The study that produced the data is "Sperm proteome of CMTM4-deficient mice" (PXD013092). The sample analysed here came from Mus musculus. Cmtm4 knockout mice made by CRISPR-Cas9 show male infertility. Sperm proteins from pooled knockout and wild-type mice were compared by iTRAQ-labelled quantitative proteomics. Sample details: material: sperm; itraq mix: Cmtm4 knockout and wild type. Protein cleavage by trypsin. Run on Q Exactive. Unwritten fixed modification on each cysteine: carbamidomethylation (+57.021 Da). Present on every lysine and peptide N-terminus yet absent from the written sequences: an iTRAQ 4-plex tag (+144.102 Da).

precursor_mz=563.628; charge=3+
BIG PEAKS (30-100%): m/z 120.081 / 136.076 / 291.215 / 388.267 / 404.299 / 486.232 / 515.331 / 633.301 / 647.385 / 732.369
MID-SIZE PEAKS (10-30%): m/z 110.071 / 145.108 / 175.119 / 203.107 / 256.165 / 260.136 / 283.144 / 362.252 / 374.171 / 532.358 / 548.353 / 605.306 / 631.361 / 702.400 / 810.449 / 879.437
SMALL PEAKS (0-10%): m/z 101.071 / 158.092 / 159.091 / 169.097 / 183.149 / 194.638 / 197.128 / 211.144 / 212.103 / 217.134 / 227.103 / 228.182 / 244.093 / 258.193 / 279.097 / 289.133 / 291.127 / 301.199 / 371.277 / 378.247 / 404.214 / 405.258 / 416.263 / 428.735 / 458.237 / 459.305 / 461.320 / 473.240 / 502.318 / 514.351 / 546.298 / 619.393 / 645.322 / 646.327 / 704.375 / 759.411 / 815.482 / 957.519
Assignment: DPEFVFYDQLK, 99%
Modified residues: only the fixed ones
Molecular formula: C75[13C]6H117N15[15N]2O22
Calculated mass: 1687.8701 Da
Residues whose order the peaks leave open: P2-E3
Labelled peaks:
imm. Q 101.07
imm. F 120.08
imm. Y 136.08
cleaved tag 145.11
int PE 227.10
int DQ 244.09
b1 260.14
int YD 279.10
y1 291.22
int PEF 374.17
y2 404.30
a3 458.24
int PEFV 473.24
b3 486.23
y3-18 514.35
y3-17 515.33
y3 532.36
a4 605.31
b4 633.30
y4 647.39
a5 704.38
b5 732.37
y5 810.45
b6 879.44
y6 957.52